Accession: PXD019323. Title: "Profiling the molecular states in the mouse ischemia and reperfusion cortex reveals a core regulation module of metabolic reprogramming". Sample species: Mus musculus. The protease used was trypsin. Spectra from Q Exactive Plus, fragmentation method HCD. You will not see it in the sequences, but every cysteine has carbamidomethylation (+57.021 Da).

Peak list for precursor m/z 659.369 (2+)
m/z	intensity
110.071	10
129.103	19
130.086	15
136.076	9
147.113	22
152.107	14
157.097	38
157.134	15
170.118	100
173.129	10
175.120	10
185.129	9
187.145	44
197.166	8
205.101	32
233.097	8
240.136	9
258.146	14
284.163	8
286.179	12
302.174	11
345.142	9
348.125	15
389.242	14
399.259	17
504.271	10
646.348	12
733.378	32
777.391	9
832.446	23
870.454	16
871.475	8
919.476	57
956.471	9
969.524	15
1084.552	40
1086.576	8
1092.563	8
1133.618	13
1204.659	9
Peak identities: y1 at 147.113, y3 at 389.242, y4 at 504.271, y6 at 646.348, y7 at 733.378, y8 at 832.446, y9 at 919.476, y10 at 1133.618, y11 at 1204.659, b2 at 185.129, b3 at 399.259, y1-H2O at 129.103, y1-NH3 at 130.086, y2-H2O at 258.146, a2 at 157.134, int SAAD at 345.142
ID: IAK[hydroxyisobutyryl]SVSAADLEK
Chance of being right: 90%
Runners-up: none
Modifications: hydroxyisobutyrylation on K3
Molecular formula: C57H100N14O21
Calculated monoisotopic mass: 1316.7187 Da
Bond coverage: 9 of 11
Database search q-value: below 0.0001
From protein: Katanin p60 ATPase-containing subunit A-like 1 (Katnal1, Q8K0T4)
Position in protein: 466-477
Observed mass: 1316.723 Da